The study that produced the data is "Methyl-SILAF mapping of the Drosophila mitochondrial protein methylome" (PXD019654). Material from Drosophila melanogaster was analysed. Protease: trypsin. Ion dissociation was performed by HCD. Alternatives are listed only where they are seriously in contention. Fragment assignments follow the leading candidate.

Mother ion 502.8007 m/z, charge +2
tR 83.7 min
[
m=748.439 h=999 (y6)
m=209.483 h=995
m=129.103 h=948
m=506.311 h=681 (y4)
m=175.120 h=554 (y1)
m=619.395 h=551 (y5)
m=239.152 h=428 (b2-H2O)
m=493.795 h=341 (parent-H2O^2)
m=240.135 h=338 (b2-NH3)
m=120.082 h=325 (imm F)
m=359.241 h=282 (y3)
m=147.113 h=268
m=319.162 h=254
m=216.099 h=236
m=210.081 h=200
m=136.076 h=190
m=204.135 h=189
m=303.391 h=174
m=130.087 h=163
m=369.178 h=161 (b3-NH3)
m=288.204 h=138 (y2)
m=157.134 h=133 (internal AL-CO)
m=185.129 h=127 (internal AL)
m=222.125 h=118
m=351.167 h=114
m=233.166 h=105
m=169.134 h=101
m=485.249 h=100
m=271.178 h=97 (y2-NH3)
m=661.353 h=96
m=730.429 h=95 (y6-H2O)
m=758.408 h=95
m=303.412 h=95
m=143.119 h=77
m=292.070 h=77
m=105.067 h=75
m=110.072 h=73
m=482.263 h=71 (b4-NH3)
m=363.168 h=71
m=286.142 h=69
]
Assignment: QKELFALR, probability 99%
Error: +5.4 ppm
Share of listed intensity explained: 52%
Protein match: Succinate--CoA ligase [ADP-forming] subunit beta, mitochondrial (ScsbetaA, Q95U38)
Location: 271-278
Precursor neutral mass: 1003.587 Da